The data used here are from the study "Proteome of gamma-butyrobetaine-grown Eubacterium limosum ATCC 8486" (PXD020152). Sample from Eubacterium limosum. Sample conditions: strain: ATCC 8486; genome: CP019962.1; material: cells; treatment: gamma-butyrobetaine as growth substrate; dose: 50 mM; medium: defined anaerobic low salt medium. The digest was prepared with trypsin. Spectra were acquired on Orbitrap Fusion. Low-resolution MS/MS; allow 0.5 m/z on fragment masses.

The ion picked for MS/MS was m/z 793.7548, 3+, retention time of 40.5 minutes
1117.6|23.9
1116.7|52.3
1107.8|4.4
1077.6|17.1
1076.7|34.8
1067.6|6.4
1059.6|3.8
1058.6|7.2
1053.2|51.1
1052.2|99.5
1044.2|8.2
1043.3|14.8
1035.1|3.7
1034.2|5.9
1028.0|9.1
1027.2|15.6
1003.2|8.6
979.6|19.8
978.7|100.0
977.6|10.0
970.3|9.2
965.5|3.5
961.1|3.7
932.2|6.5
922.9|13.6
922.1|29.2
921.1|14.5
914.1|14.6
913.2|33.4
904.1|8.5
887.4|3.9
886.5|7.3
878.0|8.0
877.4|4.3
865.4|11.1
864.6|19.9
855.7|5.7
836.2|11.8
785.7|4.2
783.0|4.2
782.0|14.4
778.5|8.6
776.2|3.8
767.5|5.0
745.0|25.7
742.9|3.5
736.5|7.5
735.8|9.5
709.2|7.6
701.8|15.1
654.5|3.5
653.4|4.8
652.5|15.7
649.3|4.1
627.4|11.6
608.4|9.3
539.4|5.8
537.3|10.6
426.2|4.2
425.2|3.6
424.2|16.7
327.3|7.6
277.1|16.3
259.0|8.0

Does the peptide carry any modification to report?
Nope.

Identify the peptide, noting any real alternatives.
NIVVLLPDTGERYLSTALFEE
Certainty: 0.99
Lower-ranked matches: none in contention

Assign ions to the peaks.
y2 = 277.1, y3 = 424.2, y4 = 537.3, y5 = 608.4, y16++ = 921.1, y17++ = 977.6, y18++ = 1027.2, y19++ = 1076.7, b3 = 327.3, b4 = 426.2, b5 = 539.4, b6 = 652.5, b9 = 965.5, b13++ = 735.8, b15++ = 836.2, b16++ = 886.5, b17++ = 922.1, b18++ = 978.7, b19++ = 1052.2, b20++ = 1116.7, y2-H2O = 259.0, y19-H2O++ = 1067.6, b17-H2O++ = 913.2, b19-H2O++ = 1043.3, b8 or y15++ = 864.6, y3 isotope = 425.2, b6 isotope = 653.4

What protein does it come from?
Cysteine synthase (B2M23_08270, A0AAC9QTX2), residues 290 to 310; the same sequence is also encoded elsewhere (other genes: 2).

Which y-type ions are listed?
y2, y3, y4, y5, y16, y17, y18 and y19.

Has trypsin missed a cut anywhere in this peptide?
1, C-terminal to R12.

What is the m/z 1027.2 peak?
m/z 1027.2, ion y18++, the last 18 residues (VLLPDTGERYLSTALFEE), charge 2+.